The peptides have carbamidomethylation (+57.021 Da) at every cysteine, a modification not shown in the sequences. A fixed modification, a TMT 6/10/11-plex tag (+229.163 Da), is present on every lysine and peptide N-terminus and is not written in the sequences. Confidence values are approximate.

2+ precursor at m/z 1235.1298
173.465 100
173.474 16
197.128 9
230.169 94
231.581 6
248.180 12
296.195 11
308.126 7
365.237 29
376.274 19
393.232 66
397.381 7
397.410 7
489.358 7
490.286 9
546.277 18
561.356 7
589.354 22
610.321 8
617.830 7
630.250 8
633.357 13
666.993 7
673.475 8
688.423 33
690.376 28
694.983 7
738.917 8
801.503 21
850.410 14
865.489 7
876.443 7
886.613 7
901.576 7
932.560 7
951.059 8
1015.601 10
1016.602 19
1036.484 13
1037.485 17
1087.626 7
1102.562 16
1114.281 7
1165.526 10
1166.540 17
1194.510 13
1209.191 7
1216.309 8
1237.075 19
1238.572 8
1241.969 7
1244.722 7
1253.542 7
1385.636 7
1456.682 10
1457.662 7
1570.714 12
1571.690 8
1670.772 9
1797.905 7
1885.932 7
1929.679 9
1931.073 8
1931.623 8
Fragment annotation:
| m/z | ion |
|---|---|
| 376.274 | y1 +K |
| 633.357 | y3 +PC |
| 690.376 | y4 +G |
| 850.410 | y5 +C |
| 1036.484 | y6 +W |
| 1165.526 | y7 +E |
| 393.232 | b1 +Y |
| 490.286 | b2 +P |
| 589.354 | b3 +V |
| 688.423 | b4 +V |
| 801.503 | b5 +I |
| 1015.601 | b7 +VD |
| 365.237 | a1 |
| 561.356 | a3 |
| 296.195 | int. PVV |
| 230.169 | cleaved tag |
Leading candidate: YPVVIVDAFAEWCGPCK 0.90
PTMs: only the fixed ones | Monoisotopic mass: 2468.2638 Da | Error: -7.6 ppm | From protein: Thioredoxin (CTHT_0037020, G0S7P1) | Precursor neutral mass: 2468.245 Da

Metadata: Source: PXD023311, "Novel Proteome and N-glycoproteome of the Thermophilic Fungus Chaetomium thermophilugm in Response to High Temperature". Sample origin: Thermochaetoides thermophila. Recorded for this sample: strain: CGMCC 3.17990; material: mycelium; medium: CCM medium; time: 3 days growth; temperature: 30, 50 and 55 °C mixed in one TMT set; fraction: 14. Enzyme: trypsin. Recorded with HCD fragmentation (instrument: Q Exactive Plus).